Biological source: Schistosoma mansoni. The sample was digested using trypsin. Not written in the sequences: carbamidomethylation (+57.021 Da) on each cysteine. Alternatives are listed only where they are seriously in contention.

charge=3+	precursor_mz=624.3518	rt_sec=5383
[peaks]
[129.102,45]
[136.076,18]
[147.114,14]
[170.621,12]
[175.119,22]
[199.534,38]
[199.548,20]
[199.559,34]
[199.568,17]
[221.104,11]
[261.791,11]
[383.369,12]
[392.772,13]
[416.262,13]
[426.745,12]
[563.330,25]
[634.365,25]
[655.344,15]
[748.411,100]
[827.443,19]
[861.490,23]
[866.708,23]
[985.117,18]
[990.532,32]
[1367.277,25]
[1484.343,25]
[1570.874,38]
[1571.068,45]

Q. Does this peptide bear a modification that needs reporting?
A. No reportable modification.

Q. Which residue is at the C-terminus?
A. R = arginine.

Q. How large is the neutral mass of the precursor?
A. The neutral mass is 1870.034 Da, from (m/z − 1.00728) × 3.

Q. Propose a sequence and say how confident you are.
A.
1. QALLNDLLELNAFLQR	99%

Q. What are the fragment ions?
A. 175.119 [y1]; 416.262 [y3]; 563.330 [y4]; 634.365 [y5]; 748.411 [y6]; 861.490 [y7]; 990.532 [y8]; 655.344 [b6]

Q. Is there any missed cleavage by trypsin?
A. Zero missed sites.

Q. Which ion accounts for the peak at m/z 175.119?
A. m/z 175.119 represents y1, namely the last residue (R), charge 1+.

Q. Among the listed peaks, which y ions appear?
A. y1, y3, y4, y5, y6, y7 and y8.